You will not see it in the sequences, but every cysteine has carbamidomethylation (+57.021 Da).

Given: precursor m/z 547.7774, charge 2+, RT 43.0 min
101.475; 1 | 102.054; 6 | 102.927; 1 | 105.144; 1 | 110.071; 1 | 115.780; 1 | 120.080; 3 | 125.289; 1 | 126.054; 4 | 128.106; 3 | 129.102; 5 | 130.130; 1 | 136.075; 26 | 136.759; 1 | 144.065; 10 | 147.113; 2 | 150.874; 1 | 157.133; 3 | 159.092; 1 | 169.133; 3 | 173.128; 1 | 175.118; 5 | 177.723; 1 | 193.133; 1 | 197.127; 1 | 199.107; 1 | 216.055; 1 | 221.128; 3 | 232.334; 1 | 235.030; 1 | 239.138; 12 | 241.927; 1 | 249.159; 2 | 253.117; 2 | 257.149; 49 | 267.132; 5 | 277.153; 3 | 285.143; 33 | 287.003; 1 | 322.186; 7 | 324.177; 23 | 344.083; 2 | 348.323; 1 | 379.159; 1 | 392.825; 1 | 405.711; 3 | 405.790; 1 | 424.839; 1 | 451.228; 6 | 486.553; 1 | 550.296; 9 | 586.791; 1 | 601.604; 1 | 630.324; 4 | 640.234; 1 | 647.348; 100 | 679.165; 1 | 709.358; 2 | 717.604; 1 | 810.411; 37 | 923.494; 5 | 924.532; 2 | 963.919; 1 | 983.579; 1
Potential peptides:
- [Acetyl]-ELYPVEFR - 99%
Modifications: acetylation on the N-terminus
Elemental formula: C52H75N11O15
Intensity explained: 81%
Backbone bonds with an ion: 7 of 7
Labelled peaks:
102.054  immonium E
120.080  immonium F
136.075  immonium Y
144.065  a1
169.133  int. PV-CO
175.118  y1
197.127  int. PV
249.159  int. LY-CO
257.149  a2
267.132  b2-H2O
277.153  int. LY
285.143  b2
322.186  y2
324.177  y5²⁺
405.711  y6²⁺
451.228  y3
550.296  y4
630.324  y5-NH3
647.348  y5
810.411  y6
923.494  y7

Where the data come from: Sample: Homo sapiens. Protease: trypsin. Fragmentation: HCD.